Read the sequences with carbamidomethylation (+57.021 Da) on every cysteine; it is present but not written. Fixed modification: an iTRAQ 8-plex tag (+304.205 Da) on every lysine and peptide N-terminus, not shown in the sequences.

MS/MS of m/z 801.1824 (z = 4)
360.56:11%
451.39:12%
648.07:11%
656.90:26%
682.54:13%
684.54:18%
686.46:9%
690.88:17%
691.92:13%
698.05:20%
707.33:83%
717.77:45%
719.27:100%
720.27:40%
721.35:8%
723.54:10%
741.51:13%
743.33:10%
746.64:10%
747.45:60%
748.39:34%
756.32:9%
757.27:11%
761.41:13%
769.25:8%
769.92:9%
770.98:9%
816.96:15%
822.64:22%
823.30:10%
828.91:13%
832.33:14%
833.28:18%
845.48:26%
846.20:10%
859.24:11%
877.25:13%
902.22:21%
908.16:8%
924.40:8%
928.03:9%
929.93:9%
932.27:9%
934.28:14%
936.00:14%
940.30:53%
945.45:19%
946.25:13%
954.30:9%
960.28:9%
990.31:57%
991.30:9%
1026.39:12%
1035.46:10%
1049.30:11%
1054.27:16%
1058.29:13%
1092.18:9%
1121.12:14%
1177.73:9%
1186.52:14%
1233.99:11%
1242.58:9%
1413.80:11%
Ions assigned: 719.27 y4 | 757.27 b12 2+ | 832.33 y5 | 833.28 b6 | 845.48 y13 2+ | 945.45 y6
Call: GSLSALTYNTSIDEDNTVALLPNGK
Confidence: fairly high
Not ruled out: none
Modifications: only the fixed ones
Theoretical neutral mass: 3200.7026 Da
Explained intensity: 16%
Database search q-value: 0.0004
Protein match: Ribonuclease P protein subunit p40 (Rpp40, Q5BK64)
Observed mass: 3200.700 Da

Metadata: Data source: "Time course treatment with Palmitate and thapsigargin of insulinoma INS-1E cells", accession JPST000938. Sampled organism(s): Rattus rattus. Experimental condition: material: INS-1E insulinoma cells; strain: INS-1E. Enzyme used for proteolysis: trypsin. Spectra were recorded on LTQ Orbitrap Velos using CID fragmentation. Fragment m/z values are accurate only to about 0.5.